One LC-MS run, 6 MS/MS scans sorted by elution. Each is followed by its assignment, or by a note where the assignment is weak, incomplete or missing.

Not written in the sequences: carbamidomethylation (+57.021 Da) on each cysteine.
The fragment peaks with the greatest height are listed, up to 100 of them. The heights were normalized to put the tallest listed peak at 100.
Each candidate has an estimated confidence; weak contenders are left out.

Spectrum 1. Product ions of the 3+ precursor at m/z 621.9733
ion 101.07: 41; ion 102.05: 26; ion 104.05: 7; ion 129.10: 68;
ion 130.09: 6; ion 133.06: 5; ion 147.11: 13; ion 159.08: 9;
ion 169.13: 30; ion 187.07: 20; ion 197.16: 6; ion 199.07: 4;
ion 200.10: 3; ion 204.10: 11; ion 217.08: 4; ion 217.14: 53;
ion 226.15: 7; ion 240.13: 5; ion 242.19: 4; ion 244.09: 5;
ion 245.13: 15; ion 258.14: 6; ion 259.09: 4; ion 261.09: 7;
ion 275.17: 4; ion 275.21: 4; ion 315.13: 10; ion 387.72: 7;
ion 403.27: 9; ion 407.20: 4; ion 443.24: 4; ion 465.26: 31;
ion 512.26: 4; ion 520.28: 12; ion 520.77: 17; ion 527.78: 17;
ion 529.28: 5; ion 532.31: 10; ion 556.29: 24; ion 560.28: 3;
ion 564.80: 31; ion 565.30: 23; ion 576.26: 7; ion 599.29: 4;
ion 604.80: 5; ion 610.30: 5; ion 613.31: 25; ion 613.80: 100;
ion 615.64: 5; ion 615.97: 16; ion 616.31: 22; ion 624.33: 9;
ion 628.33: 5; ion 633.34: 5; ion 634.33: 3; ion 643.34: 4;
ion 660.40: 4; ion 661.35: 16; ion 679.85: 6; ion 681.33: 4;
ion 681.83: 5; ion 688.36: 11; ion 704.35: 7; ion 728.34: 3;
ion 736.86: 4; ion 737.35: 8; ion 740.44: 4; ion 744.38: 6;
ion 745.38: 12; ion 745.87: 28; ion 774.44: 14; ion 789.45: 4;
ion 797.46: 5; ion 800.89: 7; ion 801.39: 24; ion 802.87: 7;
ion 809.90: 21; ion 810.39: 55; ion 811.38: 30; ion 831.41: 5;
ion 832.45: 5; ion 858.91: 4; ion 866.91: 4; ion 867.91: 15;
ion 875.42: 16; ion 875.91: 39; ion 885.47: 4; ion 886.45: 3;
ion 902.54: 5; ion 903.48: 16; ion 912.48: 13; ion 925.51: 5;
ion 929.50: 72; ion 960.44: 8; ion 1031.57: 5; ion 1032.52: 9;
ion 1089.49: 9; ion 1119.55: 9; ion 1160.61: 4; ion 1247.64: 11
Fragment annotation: y1 +K = 147.11, y2 +K = 275.21, y3 +Q = 403.27, y5 +EK = 660.40, y6 +E = 789.45, y8 +EL = 1031.57, y9 +E = 1160.61, y10 +S = 1247.64, y10++ = 624.33, y11++ +Q = 688.36, y12++ +N(deam) = 745.87, y13++ +E = 810.39, y14++ +M = 875.91, b2 +IM = 245.13, y1-H2O = 129.10, y1-NH3 = 130.09, y11-NH3++ = 679.85, y12-H2O++ = 736.86, y12-NH3++ = 737.35, y13-H2O++ = 801.39, y14-H2O++ = 866.91, a2 = 217.14, precursor-H2O+++ = 615.97, imm. Q = 101.07, imm. E = 102.05, imm. M = 104.05, precursor-H2O+++ iso1 = 616.31
Candidates:
1. IMEN(deam)QSEELEEKQKK, good
Modified residues: deamidation on N4 | Calculated mass: 1862.8932 Da | Precursor mass error: +2.6 ppm | Bonds covered: 12 of 14

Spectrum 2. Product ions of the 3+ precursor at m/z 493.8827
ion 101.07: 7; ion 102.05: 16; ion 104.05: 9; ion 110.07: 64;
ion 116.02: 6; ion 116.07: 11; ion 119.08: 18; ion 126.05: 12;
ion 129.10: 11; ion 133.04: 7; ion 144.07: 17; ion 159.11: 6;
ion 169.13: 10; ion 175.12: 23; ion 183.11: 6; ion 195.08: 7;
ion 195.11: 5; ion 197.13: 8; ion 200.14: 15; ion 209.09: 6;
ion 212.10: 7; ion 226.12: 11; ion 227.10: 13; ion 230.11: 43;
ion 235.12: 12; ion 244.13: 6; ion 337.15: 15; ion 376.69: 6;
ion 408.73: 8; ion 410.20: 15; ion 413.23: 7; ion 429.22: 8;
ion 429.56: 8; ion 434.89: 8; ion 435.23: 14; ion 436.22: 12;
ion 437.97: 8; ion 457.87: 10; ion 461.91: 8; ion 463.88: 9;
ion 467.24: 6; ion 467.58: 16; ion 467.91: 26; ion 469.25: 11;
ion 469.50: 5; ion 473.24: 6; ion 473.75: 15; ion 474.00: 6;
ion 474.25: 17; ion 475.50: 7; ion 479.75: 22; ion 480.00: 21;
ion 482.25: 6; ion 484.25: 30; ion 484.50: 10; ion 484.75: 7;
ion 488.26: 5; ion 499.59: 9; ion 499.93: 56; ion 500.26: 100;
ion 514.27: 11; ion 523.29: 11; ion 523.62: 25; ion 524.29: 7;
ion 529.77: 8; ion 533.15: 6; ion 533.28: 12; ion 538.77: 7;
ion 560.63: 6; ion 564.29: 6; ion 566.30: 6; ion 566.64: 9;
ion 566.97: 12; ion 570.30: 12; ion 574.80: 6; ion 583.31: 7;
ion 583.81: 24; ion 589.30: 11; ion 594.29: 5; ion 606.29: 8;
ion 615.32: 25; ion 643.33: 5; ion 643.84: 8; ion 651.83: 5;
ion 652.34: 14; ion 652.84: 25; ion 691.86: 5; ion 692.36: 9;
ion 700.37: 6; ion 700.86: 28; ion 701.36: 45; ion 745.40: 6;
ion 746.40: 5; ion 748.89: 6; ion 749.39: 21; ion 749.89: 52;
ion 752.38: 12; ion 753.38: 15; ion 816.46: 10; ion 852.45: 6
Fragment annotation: -
Candidates: unknown

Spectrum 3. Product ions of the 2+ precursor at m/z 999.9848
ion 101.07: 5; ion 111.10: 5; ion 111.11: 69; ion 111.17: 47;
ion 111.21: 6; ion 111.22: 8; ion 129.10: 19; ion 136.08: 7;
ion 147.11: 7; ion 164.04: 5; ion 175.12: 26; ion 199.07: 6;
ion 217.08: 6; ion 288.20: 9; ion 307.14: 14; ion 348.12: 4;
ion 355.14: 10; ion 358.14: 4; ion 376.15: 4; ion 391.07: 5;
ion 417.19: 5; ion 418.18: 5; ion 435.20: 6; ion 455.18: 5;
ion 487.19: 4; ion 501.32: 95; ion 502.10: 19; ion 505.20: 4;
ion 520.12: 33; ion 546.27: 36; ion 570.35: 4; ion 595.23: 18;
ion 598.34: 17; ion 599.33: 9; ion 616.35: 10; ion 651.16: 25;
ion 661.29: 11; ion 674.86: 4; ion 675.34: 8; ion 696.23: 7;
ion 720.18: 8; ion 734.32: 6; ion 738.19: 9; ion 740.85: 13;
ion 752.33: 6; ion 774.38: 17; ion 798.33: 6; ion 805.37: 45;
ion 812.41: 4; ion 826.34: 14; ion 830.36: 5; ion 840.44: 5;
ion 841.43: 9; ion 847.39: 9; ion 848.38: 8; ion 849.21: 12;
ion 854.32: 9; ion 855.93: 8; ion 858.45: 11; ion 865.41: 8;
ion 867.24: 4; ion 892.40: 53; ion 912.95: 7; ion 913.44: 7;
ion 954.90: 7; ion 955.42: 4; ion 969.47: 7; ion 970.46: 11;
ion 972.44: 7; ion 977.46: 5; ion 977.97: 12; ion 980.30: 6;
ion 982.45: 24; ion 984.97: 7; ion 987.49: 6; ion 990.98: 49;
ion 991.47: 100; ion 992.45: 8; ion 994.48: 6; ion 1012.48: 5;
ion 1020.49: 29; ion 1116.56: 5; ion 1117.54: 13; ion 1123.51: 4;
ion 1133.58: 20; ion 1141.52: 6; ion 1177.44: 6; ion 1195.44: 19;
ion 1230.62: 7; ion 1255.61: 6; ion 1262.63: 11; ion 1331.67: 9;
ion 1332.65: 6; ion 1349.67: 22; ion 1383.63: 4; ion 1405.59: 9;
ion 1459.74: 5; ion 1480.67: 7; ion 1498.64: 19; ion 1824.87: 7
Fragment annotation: y1 +R = 175.12, y2 +I = 288.20, y4 +GR = 501.32, y5 +N(deam) = 616.35, y7 +NQ = 858.45, y8 +E = 987.49, y11++ +TLF = 674.86, y13++ +FQ = 812.41, y14++ +S = 855.93, y15++ +N = 912.95, b4 = 376.15, b7 +FQT = 752.33, b8 +L = 865.41, b9 +F = 1012.48, b10 +E = 1141.52, b12 +NQ = 1383.63, b13 +N(deam) = 1498.64, b16 +GRI = 1824.87, y5-NH3 = 599.33, y7-NH3 = 841.43, y8-H2O = 969.47, y8-NH3 = 970.46, y9-H2O = 1116.56, y9-NH3 = 1117.54, y10-NH3 = 1230.62, y11-NH3 = 1331.67, y12-NH3 = 1459.74, b4-H2O = 358.14, b5-H2O = 505.20, b7-H2O = 734.32, b8-H2O = 847.39, b8-NH3 = 848.38, b9-H2O = 994.48, b10-H2O = 1123.51, precursor-H2O++ = 990.98, precursor-NH3++ = 991.47, imm. Q = 101.07
Candidates:
1. SSNSFQTLFENQN(deam)GRIR, firm
Modified residues: deamidation on N13 | Calculated mass: 1997.9555 Da | Precursor mass error: -0.2 ppm | Bonds covered: 12 of 16

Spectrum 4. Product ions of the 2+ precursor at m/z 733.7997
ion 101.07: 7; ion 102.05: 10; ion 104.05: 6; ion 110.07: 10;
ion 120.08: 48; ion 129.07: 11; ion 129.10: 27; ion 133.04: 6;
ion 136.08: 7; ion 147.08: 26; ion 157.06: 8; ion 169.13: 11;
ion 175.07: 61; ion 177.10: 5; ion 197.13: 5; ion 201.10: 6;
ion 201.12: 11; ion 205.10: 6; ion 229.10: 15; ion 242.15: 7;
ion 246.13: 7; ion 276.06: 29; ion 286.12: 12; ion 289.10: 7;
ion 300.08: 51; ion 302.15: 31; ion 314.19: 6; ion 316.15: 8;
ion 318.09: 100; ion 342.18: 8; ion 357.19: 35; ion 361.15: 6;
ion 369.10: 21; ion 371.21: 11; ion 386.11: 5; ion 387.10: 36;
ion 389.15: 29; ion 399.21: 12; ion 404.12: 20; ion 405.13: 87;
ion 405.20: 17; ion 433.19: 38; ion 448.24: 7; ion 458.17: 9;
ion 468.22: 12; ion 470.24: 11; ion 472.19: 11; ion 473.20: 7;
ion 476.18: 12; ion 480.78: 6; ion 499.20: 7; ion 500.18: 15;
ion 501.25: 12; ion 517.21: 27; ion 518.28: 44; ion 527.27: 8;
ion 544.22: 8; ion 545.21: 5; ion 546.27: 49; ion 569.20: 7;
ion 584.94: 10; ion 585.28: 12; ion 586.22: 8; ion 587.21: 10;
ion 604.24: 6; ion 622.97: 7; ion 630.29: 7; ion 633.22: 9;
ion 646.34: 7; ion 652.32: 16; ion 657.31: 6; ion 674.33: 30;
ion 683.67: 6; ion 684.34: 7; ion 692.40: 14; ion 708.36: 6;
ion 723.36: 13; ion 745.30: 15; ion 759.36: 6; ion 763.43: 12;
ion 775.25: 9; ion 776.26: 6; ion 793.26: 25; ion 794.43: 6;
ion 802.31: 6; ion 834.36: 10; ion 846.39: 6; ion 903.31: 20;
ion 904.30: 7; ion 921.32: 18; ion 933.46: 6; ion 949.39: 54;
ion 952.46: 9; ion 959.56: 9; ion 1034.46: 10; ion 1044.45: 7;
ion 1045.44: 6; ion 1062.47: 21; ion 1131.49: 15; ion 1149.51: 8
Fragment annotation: y3 +S(-h2o)DD = 318.09, y4 +S = 405.13, y7 +CDL = 793.26, y8 +Q = 921.32, b2 +FG = 205.10, b3 +P = 302.15, b4 +M = 433.19, b5 +I = 546.27, b6 +Q = 674.33, b7 +C = 834.36, b8 +D = 949.39, b9 +L = 1062.47, b10 +S = 1149.51, y3-H2O = 300.08, y7-H2O = 775.25, y8-H2O = 903.31, y8-NH3 = 904.30, b6-NH3 = 657.31, b9-H2O = 1044.45, b9-NH3 = 1045.44, b10-H2O = 1131.49, a2 = 177.10, a4 = 405.20, a5 = 518.28, internal-SS(-h2o)-CO = 129.07, internal-SS(-h2o) = 157.06, internal-LS = 201.12, internal-IQ = 242.15, internal-CD = 276.06, internal-GPM = 286.12, internal-QC = 289.10, internal-DLS = 316.15, internal-PMI = 342.18, internal-CDL = 389.15, internal-GPMI = 399.21, internal-QCD = 404.12, internal-PMIQ = 470.24, internal-CDLS = 476.18, internal-IQCD = 517.21, internal-PMIQCD = 745.30, imm. Q = 101.07, imm. M = 104.05, imm. F = 120.08, imm. C(cam) = 133.04
Candidates:
1. FGPMIQCDLSS(-h2o)DD, tentative
2. FGPMIQCDLSSDD(-h2o), speculative
3. FGPMIQCDLSSD(-h2o)D, speculative
Too few site-determining ions to place the modification firmly.

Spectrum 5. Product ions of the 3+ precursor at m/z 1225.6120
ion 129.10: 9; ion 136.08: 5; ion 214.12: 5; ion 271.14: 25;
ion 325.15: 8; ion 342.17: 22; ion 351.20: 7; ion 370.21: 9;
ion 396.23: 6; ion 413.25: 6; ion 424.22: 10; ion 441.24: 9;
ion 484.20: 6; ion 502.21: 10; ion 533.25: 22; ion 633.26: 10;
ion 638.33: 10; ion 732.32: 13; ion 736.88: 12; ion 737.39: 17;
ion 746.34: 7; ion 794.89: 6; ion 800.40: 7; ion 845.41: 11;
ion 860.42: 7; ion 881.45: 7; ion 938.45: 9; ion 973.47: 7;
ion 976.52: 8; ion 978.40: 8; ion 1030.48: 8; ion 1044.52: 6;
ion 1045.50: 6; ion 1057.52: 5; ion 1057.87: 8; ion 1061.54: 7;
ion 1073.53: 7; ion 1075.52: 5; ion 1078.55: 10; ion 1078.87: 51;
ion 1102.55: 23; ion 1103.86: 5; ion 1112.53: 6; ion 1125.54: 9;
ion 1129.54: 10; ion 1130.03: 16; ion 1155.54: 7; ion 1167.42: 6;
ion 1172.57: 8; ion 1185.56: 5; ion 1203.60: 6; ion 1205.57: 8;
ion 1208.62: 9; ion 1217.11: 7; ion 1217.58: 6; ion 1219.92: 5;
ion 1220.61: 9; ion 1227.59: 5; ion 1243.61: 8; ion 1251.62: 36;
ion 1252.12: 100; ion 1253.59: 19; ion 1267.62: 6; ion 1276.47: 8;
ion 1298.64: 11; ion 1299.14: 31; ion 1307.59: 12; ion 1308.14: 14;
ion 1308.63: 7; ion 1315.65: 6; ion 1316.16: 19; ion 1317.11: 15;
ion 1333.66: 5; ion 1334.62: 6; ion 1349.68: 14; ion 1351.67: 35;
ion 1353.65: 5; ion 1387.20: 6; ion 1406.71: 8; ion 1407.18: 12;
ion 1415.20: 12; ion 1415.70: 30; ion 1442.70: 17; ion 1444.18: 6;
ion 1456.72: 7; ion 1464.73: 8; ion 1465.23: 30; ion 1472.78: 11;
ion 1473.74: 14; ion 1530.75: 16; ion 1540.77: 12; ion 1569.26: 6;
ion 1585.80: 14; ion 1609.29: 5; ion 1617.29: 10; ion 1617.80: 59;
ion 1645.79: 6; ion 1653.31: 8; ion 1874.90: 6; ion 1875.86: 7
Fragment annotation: y4 = 533.25, y8 = 978.40, y16 = 1875.86, y20++ = 1130.03, y23++ +PIQ = 1299.14, y24++ +T = 1349.68, y25++ +W = 1442.70, y27++ +PV = 1540.77, y28++ +G = 1569.26, y29++ +P = 1617.80, y30++ +A = 1653.31, b2 +VN = 214.12, b3 +G = 271.14, b4 +V = 370.21, b5 +A = 441.24, b11 = 1078.55, y21-NH3++ = 1185.56, y29-CH4SO++ = 1585.80, y29-NH3++ = 1609.29, b5-NH3 = 424.22, b11-NH3 = 1061.54, a5 = 413.25, precursor-NH3+++ = 1219.92, internal-PGPV = 351.20, internal-PGPVWT = 638.33
Candidates:
1. VNGVAPGPVWTPIQPASKPAEMIQN(deam)LGCEVPM(ox)NR, tentative
2. VNGVAPGPVWTPIQPASKPAEMIQ(deam)NLGCEVPM(ox)NR, speculative
3. VNGVAPGPVWTPIQ(deam)PASKPAEMIQNLGCEVPM(ox)NR, speculative
Too few site-determining ions to place the modification firmly.

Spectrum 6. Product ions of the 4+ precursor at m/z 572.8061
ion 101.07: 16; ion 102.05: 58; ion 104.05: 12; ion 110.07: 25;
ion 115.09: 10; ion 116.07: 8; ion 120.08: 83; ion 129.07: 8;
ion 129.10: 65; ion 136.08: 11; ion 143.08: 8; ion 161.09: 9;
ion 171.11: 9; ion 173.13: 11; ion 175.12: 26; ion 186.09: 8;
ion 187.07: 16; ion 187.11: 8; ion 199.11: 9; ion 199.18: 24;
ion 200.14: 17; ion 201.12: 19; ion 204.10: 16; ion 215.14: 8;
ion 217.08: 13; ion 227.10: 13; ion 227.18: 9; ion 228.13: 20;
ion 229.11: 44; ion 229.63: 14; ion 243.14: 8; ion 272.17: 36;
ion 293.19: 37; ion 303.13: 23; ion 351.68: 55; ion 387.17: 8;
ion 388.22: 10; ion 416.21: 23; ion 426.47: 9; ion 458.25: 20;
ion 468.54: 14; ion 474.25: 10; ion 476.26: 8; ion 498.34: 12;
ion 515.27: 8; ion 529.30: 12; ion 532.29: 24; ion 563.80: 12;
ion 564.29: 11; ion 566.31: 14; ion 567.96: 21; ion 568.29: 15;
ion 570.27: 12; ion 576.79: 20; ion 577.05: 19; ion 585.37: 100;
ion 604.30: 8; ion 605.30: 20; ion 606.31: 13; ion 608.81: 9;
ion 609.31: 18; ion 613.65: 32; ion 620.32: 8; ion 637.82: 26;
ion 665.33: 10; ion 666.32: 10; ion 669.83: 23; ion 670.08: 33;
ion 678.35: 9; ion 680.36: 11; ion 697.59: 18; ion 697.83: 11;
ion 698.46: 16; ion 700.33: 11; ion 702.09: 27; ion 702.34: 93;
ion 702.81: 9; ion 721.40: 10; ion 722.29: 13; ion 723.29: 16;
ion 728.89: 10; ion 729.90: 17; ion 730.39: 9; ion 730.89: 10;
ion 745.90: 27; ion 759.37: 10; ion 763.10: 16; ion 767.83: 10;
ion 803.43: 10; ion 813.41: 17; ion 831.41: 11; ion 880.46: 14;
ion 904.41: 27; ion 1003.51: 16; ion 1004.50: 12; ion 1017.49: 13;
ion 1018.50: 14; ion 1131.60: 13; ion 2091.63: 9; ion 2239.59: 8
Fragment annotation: y1 +R = 175.12, y3 +W(ox)V = 476.26, y4 +E = 605.30, y5 +P = 702.34, y5++ = 351.68, y8 +TSL = 1003.51, y9 +K = 1131.60, y9++ = 566.31, y11++ +DL = 680.36, y12++ +V = 729.90, y15++ +SDV = 880.46, b3 +TSN = 303.13, b4 +I = 416.21, b5 +L = 529.30, y3-H2O = 458.25, y12-NH3++ = 721.40, b8-NH3 = 813.41, b14-NH3++ = 728.89, a2 = 161.09, a4 = 388.22, imm. E = 102.05
Candidates:
1. TSNILSDVVDLKTSLPEW(ox)VR, fair

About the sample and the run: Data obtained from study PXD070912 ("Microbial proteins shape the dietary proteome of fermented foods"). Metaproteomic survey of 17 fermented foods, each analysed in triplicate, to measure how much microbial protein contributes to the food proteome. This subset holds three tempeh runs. Sample details: material: tempeh; extract: SDS lysate, S-Trap tryptic peptides. The digestion used trypsin. Setup: Orbitrap Exploris 480, HCD.